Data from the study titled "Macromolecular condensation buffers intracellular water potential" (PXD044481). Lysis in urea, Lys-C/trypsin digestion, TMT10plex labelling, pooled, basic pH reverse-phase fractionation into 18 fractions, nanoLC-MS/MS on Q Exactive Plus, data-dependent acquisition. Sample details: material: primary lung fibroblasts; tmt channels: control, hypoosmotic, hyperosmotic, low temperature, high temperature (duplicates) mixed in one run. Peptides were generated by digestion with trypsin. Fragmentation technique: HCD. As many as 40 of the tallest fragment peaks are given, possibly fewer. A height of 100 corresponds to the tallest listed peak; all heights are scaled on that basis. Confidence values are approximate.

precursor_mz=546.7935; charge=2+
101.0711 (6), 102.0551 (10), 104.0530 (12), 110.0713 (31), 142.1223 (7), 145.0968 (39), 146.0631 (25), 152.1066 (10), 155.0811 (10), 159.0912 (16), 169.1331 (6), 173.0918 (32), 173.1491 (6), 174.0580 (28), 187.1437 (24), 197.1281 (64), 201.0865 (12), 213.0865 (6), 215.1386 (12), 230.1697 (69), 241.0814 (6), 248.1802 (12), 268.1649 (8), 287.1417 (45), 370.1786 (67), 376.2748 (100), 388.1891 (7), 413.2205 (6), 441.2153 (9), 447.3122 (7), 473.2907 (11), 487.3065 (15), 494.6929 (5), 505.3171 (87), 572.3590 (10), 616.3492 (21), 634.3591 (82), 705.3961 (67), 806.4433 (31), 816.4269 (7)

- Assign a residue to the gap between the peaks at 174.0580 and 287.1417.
  The step is 113.0837; leucine or isoleucine (L/I) has residue mass 113.0841 and matches it.

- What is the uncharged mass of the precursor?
  Computed: 1091.572 Da. Method: (m/z − 1.00728) × 2.

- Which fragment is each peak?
  376.2748,y1
505.3171,y2
634.3591,y3
705.3961,y4
806.4433,y5
174.0580,b1
287.1417,b2
388.1891,b3
487.3065,y2-H2O
616.3492,y3-H2O
370.1786,b3-H2O
441.2153,b4-H2O
146.0631,a1
145.0968,internal-TA-CO
155.0811,internal-TA-H2O
173.0918,internal-TA
187.1437,internal-LT-CO
197.1281,internal-LT-H2O
201.0865,internal-AE
215.1386,internal-LT
102.0551,imm E
104.0530,imm M
230.1697,tag ion

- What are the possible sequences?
  #1 [Acetyl]-MLTAEEK[TMT6plex] | very high, 99%

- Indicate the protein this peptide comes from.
  Hemoglobin subunit beta (HBB, P02070, Bos taurus), residues 1 to 7.

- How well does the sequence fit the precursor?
  With a calculated m/z of 546.7941, the error comes to -1.0 ppm.

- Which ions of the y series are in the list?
  y1, y2, y3, y4 and y5.